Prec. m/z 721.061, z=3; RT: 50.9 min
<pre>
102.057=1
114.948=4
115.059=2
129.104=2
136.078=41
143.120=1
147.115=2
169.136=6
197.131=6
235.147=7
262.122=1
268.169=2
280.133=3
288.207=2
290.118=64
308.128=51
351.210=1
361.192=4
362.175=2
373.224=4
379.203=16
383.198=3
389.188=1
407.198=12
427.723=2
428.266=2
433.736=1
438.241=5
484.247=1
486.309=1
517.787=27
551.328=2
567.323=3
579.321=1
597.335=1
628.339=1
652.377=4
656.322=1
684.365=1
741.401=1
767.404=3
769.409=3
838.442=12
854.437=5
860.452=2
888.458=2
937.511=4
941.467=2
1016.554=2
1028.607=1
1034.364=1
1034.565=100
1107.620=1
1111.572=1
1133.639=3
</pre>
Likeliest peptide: YHLNQLPIAGLSPEAEPSPK (very likely, 90%)
Theoretical neutral mass: 2160.1215 Da; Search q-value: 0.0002; Neutral mass: 2160.161 Da; Stretches of unproven order: Y1-Q5, I8-A9, P13-E14, A15-P19
Marked peaks:
<pre>
102.057=1 E immonium
114.948=4 ?
115.059=2 ?
129.104=2 y1-H2O
136.078=41 Y immonium
143.120=1 ?
147.115=2 y1
169.136=6 ?
197.131=6 ?
235.147=7 ?
262.122=1 ?
268.169=2 ?
280.133=3 ?
288.207=2 ?
290.118=64 ?
308.128=51 ?
351.210=1 ?
361.192=4 ?
362.175=2 ?
373.224=4 ?
379.203=16 ?
383.198=3 ?
389.188=1 ?
407.198=12 ?
427.723=2 y8++
428.266=2 ?
433.736=1 b7++
438.241=5 ?
484.247=1 ?
486.309=1 ?
517.787=27 ?
551.328=2 ?
567.323=3 ?
579.321=1 ?
597.335=1 ?
628.339=1 y6
652.377=4 ?
656.322=1 b5
684.365=1 ?
741.401=1 ?
767.404=3 ?
769.409=3 b6
838.442=12 ?
854.437=5 y8
860.452=2 ?
888.458=2 ?
937.511=4 ?
941.467=2 y9
1016.554=2 ?
1028.607=1 ?
1034.364=1 ?
1034.565=100 ?
1107.620=1 b10
1111.572=1 y11
1133.639=3 ?
</pre>
Likely co-fragmented peptide: GSYVPVADTISGFK (2+, m/z 720.88): b3 308.13, y3 351.21, b4 407.20, y4 438.24, y5 551.33, y6 652.38, y7 767.40, y8 838.44, y9 937.51, y10 1034.57, y11 1133.64

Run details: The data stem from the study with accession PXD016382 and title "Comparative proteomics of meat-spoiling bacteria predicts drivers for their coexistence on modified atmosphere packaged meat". Experimental condition: material: bacterial cells; medium: meat simulation medium; time: exponential growth phase. Digestion: trypsin. Instrument used: Q Exactive HF-X. Fragmentation used: HCD.